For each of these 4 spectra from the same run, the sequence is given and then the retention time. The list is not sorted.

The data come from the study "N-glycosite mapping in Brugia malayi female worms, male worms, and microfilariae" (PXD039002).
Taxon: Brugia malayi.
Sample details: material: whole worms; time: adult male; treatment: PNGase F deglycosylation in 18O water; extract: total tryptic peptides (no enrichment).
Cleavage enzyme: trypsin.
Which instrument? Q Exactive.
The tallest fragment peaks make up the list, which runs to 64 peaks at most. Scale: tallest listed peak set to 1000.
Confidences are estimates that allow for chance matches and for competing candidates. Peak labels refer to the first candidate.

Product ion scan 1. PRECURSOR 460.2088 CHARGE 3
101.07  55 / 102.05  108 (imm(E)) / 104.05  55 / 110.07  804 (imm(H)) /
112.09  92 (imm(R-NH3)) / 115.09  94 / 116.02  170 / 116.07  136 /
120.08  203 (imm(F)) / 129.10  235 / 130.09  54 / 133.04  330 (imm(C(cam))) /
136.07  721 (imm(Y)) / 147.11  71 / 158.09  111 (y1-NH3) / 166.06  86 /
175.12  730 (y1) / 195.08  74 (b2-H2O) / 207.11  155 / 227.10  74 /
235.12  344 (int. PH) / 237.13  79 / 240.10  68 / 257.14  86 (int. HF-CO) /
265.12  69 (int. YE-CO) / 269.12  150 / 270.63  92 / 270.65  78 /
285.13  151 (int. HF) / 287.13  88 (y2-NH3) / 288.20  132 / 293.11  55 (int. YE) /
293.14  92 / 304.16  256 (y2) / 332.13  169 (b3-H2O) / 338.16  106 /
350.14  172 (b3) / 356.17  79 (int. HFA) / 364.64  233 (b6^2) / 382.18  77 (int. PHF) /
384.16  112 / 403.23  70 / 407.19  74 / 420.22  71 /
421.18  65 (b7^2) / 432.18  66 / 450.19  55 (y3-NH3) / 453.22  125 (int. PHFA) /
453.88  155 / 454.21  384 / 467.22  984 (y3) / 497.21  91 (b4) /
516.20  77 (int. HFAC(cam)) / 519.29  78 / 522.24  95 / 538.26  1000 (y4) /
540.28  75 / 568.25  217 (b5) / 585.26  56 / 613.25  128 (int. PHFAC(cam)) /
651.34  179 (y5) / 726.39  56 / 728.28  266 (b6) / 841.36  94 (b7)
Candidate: DPHFAC(cam)LAYER
Confidence: 0.90
Elution time: 139.2 minutes

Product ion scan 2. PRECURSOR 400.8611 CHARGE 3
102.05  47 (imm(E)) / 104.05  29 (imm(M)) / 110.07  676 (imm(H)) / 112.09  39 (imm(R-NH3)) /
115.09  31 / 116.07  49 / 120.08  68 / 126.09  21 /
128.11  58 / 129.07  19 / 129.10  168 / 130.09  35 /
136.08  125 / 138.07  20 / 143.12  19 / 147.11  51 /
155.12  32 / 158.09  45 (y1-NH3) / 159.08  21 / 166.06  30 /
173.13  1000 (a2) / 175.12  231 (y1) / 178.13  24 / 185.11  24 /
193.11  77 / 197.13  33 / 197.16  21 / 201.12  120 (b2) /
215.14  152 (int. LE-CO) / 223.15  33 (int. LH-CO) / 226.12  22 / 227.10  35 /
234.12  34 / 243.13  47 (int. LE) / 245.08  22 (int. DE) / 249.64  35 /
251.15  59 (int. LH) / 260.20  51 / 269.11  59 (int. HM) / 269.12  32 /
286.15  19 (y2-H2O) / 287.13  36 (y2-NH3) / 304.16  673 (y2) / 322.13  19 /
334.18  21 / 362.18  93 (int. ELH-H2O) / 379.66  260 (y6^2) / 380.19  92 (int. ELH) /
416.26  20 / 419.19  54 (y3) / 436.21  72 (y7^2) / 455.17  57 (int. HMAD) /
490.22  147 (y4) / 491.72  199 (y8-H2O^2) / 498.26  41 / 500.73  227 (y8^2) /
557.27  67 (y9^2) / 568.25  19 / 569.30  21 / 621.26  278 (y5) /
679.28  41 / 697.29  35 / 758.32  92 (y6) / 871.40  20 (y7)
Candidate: SLELHMADER
Confidence: 0.99
Elution time: 139.7 minutes

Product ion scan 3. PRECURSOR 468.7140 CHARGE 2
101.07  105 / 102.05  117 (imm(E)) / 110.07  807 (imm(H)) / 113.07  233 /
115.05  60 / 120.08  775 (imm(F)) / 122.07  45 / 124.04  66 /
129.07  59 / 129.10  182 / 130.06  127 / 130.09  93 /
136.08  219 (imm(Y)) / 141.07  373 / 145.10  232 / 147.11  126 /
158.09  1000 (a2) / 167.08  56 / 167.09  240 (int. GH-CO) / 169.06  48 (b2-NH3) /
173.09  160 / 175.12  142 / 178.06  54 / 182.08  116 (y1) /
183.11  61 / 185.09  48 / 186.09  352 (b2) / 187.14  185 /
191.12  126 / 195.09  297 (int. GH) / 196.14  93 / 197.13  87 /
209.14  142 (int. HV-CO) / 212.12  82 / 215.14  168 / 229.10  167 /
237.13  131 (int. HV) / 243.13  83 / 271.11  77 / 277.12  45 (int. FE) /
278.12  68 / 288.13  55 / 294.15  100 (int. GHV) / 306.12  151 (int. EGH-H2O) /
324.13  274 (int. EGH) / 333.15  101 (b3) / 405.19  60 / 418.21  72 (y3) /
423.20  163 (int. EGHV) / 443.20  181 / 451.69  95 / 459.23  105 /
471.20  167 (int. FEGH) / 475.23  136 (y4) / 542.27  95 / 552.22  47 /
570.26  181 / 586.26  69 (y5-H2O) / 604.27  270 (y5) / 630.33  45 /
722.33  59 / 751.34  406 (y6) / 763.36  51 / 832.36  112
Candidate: NAFEGHVY
Confidence: 0.98
Elution time: 121.7 minutes

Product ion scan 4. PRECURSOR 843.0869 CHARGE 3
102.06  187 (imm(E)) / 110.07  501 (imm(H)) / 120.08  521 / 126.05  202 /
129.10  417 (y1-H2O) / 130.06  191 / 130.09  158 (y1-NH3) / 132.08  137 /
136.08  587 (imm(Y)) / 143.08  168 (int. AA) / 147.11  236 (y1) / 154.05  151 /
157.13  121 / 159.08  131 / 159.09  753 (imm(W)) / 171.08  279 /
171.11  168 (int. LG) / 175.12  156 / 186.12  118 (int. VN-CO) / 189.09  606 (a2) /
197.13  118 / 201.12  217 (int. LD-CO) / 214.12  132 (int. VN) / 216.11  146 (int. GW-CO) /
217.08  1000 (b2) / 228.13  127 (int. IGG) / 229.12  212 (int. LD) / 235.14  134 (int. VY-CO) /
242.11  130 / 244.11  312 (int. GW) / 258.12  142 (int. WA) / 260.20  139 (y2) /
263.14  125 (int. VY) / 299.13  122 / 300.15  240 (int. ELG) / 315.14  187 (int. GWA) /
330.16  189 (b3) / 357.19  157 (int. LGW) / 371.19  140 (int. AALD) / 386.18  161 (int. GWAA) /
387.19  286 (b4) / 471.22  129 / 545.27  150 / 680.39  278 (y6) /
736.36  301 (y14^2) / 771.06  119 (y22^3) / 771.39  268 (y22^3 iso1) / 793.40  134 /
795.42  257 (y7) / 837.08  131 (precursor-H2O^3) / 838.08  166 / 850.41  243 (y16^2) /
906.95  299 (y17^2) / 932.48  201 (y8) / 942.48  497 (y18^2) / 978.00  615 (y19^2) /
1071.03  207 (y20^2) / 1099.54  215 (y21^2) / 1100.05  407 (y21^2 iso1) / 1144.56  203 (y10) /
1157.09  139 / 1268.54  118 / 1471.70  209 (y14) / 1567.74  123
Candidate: SELGWAALDIGGVNPDHN(deam)GVYTLK
Confidence: 0.98
Elution time: 161.9 minutes